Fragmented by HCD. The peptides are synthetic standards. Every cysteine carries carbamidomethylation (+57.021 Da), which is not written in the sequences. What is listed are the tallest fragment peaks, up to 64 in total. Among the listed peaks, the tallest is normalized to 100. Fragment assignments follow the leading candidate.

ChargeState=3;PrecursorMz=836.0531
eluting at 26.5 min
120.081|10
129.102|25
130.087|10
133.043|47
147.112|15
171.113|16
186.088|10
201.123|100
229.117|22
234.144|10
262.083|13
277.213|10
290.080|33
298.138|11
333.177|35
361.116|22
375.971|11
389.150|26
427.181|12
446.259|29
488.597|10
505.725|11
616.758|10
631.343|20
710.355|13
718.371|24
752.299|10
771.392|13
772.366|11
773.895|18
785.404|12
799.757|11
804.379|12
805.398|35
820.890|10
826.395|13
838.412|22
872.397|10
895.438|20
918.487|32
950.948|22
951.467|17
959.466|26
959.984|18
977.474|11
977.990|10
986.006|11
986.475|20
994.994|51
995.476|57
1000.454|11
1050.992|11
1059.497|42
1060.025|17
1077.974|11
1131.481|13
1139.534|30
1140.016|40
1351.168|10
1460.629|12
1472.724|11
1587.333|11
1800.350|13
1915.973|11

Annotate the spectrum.
147.112 y1; 333.177 y3; 446.259 y4; 631.343 y6; 718.371 y7; 805.398 y8; 918.487 y9; 773.895 y14++; 838.412 y15++; 895.438 y16++; 959.466 y17++; 994.994 y18++; 1059.497 y19++; 1139.534 y20++; 229.117 b2; 389.150 b3; 1460.629 b12; 129.102 y1-H2O; 130.087 y1-NH3; 950.948 y17-NH3++; 986.475 y18-NH3++; 1050.992 y19-NH3++; 201.123 a2; 171.113 int. LG; 186.088 int. GQ; 290.080 int. CE; 361.116 int. CEA; 133.043 C(cam) immonium

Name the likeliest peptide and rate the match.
{"DICEAQNEQRDTQLSSGQLGEK": "secure"}

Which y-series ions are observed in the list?
y1, y3, y4, y6, y7, y8, y9, y14, y15, y16, y17, y18, y19 and y20.

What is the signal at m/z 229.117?
m/z 229.117 is assigned as b2, that is, the first 2 residues (DI), charge 1+.